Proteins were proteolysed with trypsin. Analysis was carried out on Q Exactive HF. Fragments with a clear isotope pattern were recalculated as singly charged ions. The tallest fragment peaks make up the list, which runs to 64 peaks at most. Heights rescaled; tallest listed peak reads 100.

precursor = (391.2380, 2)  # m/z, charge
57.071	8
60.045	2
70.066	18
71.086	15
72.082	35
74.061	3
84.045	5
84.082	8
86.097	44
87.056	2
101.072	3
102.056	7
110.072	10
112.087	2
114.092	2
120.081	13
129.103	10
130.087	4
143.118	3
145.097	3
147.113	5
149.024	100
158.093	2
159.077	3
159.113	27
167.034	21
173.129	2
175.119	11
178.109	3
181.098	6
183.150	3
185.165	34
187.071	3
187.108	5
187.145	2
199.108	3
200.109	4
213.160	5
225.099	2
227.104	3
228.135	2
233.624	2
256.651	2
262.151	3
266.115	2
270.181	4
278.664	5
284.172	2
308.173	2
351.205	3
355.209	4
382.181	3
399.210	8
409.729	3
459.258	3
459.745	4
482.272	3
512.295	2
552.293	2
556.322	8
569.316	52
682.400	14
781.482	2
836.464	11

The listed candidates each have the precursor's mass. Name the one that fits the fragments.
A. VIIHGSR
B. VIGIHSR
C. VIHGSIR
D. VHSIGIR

B
The counts of b and y ions that match are 5 for A, 9 for B, 4 for C and 2 for D.

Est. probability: 99%
Matched peaks: 175.119 = y1 | 262.151 = y2 | 399.210 = y3 | 512.295 = y4 | 256.651 = y4^2 | 569.316 = y5 | 682.400 = y6 | 213.160 = b2 | 270.181 = b3 | 158.093 = y1-NH3 | 382.181 = y3-NH3 | 552.293 = y5-NH3 | 185.165 = a2 | 308.173 = GIH internal | 60.045 = imm S | 72.082 = imm V | 86.097 = imm L/I | 110.072 = imm H | 112.087 = imm R-NH3